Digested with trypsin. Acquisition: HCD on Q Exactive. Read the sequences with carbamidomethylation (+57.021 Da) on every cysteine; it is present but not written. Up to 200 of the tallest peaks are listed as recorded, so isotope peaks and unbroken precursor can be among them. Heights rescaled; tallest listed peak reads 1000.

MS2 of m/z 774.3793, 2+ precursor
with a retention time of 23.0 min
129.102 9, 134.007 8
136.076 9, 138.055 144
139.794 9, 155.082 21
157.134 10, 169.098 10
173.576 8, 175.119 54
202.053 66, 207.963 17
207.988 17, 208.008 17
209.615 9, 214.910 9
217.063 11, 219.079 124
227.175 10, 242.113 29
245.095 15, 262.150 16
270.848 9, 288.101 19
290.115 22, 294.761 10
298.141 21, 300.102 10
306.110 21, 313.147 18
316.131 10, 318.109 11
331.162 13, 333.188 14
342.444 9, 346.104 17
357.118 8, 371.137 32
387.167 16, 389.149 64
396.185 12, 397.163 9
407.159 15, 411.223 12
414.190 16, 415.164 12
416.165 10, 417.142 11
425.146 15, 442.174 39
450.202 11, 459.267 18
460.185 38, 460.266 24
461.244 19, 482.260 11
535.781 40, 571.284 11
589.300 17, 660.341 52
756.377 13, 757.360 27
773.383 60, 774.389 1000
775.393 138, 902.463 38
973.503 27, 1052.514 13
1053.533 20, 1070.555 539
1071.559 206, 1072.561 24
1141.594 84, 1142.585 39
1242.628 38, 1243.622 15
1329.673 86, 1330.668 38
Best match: AM[Oxidation]STAPAELAQQASR (secure)
Mods: oxidation on M2
Formula: C62H106N20O24S
Theoretical neutral mass: 1546.7410 Da
Error: +2.0 ppm
Measured neutral mass: 1546.744 Da
Peak assignments:
m/z 155.082: b2-CH4SO
m/z 169.098: internal AP
m/z 175.119: y1
m/z 219.079: b2
m/z 242.113: b3-CH4SO
m/z 262.150: y2
m/z 288.101: b3-H2O
m/z 298.141: internal PAE
m/z 306.110: b3
m/z 333.188: y3
m/z 389.149: b4-H2O
m/z 407.159: b4
m/z 411.223: internal PAEL
m/z 460.185: b5-H2O
m/z 461.244: y4
m/z 482.260: internal PAELA
m/z 535.781: y10++
m/z 589.300: y5
m/z 660.341: y6
m/z 902.463: y8
m/z 973.503: y9
m/z 1053.533: y10-NH3
m/z 1070.555: y10
m/z 1071.559: y10 13C
m/z 1072.561: y10 13C2
m/z 1141.594: y11
m/z 1242.628: y12
m/z 1243.622: y12 13C
m/z 1329.673: y13
m/z 1330.668: y13 13C